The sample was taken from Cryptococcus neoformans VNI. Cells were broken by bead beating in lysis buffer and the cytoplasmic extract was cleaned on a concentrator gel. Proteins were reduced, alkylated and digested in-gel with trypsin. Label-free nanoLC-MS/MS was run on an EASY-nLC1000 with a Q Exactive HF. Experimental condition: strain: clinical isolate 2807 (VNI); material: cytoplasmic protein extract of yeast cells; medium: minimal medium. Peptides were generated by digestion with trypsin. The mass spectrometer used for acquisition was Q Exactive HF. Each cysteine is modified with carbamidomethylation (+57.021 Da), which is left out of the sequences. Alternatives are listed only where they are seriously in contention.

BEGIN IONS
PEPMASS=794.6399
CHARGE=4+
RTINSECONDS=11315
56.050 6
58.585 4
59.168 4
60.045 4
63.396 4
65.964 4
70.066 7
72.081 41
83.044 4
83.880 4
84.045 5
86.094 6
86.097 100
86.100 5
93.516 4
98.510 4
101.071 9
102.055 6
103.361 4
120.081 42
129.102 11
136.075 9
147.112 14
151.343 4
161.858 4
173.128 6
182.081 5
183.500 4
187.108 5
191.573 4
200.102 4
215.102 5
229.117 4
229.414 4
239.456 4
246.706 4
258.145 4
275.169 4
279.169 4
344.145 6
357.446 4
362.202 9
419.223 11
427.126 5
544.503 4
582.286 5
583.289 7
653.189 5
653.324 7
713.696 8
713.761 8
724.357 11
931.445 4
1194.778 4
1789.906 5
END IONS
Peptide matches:
#1 AKDGAGSATLSMAQAGAEFAEFVLQAAYGSQK (confidence 0.60)
#2 something unlisted (confidence 0.40)
Precursor neutral mass: 3174.530 Da
Annotated peaks: 147.112 -> y(1) | 275.169 -> y(2) | 362.202 -> y(3) | 419.223 -> y(4) | 582.286 -> y(5) | 653.324 -> y(6) | 724.357 -> y(7) | 129.102 -> y(1)-H2O | 258.145 -> y(2)-NH3 | 200.102 -> internal-AQ | 60.045 -> Imm-S | 72.081 -> Imm-V | 84.045 -> Imm-E-H2O | 86.097 -> Imm-L/I | 101.071 -> Imm-Q | 102.055 -> Imm-E | 120.081 -> Imm-F | 136.075 -> Imm-Y